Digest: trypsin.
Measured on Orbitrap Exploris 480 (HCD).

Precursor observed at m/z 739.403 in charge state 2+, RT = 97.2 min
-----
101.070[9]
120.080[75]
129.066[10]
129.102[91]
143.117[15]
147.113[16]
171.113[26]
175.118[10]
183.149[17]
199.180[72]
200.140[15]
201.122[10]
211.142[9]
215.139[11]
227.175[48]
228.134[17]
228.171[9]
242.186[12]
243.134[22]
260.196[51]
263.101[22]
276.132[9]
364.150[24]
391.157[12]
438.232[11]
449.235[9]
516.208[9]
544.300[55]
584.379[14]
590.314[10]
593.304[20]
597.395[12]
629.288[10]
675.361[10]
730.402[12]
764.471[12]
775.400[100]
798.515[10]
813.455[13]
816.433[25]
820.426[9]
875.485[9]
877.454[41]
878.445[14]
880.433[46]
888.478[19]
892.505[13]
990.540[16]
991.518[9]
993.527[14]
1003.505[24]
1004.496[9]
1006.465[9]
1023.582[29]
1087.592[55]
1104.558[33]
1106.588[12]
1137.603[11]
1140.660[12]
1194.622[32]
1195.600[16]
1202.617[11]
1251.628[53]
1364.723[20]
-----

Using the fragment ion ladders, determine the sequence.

The precursor has m/z 739.403 and charge 2+, which gives a neutral mass of 1476.791 Da.

The y-ion series, read from the C-terminus, with a start of 19.018 (water plus a proton):
y1 147.113: +128.095 = K
y2 260.196: +113.083 = L/I
y? 775.400: +515.204 = a gap (residues unknown)
y? 888.478: +113.078 = L/I
y? 1003.505: +115.027 = D
y? 1104.558: +101.053 = T
y? 1251.628: +147.070 = F
The gap from the last y ion to the whole peptide (MH+) is 226.17, which corresponds to a gap consistent with L/I + L/I

For the b series, read from the N-terminus and start from a proton (1.007):
b2 227.175: +226.168 = a gap consistent with L/I + L/I
b? 590.314: +363.139 = a gap (residues unknown)

So far the sequence reads [gap 226.168]FTDL[gap 515.204]LK, with masses in place of the unread parts. L is written for L/I.

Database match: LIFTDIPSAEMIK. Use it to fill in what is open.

226.168 Da is LI, whose residues add up to 226.168.
515.204 Da is PSAEM, whose residues add up to 515.205.
Total: 1476.790 Da calculated, 1476.791 Da from the precursor.

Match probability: 85%
Next best: ILFTDIPSAEMIK [10%]
Ions assigned, taking the likeliest candidate: 120.080 -> Imm-F, 129.102 -> y1-H2O, 147.113 -> y1, 199.180 -> a2, 227.175 -> b2, 242.186 -> y2-H2O, 260.196 -> y2, 364.150 -> internal FTD, 516.208 -> internal PSAEM, 590.314 -> b5, 730.402 -> parent-H2O^2, 775.400 -> y7, 888.478 -> y8, 1003.505 -> y9, 1104.558 -> y10, 1251.628 -> y11